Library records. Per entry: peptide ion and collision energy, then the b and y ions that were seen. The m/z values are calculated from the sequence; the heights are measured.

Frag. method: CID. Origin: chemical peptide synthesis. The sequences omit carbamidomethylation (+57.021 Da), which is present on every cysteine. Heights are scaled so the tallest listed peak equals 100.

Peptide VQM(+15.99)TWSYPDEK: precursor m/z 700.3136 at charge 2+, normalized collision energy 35
228.134 15 b2
276.155 14 y2
375.170 8 b3
391.182 4 y3
476.217 7 b4
488.235 100 y4
586.750 8 y9++
650.779 10 y10++
651.298 44 y5
662.297 19 b5
738.330 61 y6
749.329 8 b6
912.392 27 b7
924.410 30 y7
1009.445 1 b8
1025.457 37 y8
1124.472 6 b9
1172.493 62 y9
1253.514 4 b10

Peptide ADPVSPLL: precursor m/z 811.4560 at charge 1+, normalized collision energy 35
245.186 1 y2
284.124 4 b3
342.239 58 y3
383.193 1 b4
429.271 41 y4
470.225 38 b5
567.277 4 b6
625.392 100 y6
680.361 51 b7

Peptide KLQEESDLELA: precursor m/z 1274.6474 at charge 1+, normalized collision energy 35
499.287 1 b4
628.330 4 b5
715.362 3 b6
830.389 21 b7
943.473 24 b8
1033.468 1 y9
1072.516 59 b9
1146.552 1 y10
1185.600 100 b10

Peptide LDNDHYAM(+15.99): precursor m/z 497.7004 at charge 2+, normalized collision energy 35
166.053 71 y1
229.118 24 b2
237.090 11 y2
343.161 4 b3
379.659 4 b6++
383.645 7 y6++
400.154 18 y3
415.177 21 b7++
441.158 4 y7++
458.188 8 b4
537.213 8 y4
595.247 11 b5
652.240 9 y5
758.310 18 b6
766.282 64 y6
829.348 100 b7
881.309 26 y7

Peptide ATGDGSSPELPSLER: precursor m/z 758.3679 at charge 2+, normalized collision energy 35
304.162 2 y2
345.140 4 b4
402.162 2 b5
417.246 1 y3
470.759 10 y8++
489.194 5 b6
504.278 4 y4
514.275 2 y9++
557.791 26 y10++
576.226 11 b7
601.330 94 y5
643.815 2 y12++
672.326 11 y13++
673.279 6 b8
714.414 13 y6
722.849 3 y14++
802.321 5 b9
843.457 3 y7
915.405 29 b10
940.510 100 y8
1027.542 31 y9
1099.490 1 b12
1114.574 7 y10
1171.595 10 y11
1212.574 2 b13
1341.617 3 b14
1343.644 1 y13